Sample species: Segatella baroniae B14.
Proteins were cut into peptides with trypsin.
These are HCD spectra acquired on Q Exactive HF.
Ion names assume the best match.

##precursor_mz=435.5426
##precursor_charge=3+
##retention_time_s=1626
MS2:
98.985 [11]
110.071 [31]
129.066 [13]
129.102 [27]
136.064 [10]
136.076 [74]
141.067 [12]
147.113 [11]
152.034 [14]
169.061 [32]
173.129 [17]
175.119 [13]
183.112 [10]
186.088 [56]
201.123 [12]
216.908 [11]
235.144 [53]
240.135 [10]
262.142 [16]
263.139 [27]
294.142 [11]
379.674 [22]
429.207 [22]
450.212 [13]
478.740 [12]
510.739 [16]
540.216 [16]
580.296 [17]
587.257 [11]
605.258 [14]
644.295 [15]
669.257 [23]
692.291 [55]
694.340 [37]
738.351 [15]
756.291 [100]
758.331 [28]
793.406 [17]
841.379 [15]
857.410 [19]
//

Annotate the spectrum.
175.119 -> y1 +R | 450.212 -> y4 +AM(+15.99)G | 294.142 -> y5²⁺ +H | 644.295 -> y6 +G | 758.331 -> y7 +N | 379.674 -> y7²⁺ | 857.410 -> y8 +V | 429.207 -> y8²⁺ | 510.739 -> y9²⁺ +Y | 186.088 -> b2 +GQ | 262.142 -> y5-CH4SO²⁺ | 580.296 -> y6-CH4SO | 694.340 -> y7-CH4SO | 793.406 -> y8-CH4SO | 478.740 -> y9-CH4SO²⁺ | 169.061 -> b2-NH3 | 110.071 -> H immonium | 136.076 -> Y immonium

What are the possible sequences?
#1 GQVYVNGHAM(+15.99)GR | confident

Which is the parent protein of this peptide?
Beta-galactosidase (PBR_0287, D8DV08), residues 567 to 578.

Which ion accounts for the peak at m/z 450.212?
Identity of m/z 450.212: y4 - the last 4 residues (AMGR), charge 1+.

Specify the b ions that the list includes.
b2.

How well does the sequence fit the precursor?
That is an error of -2.4 ppm, since the calculated m/z is 435.5437.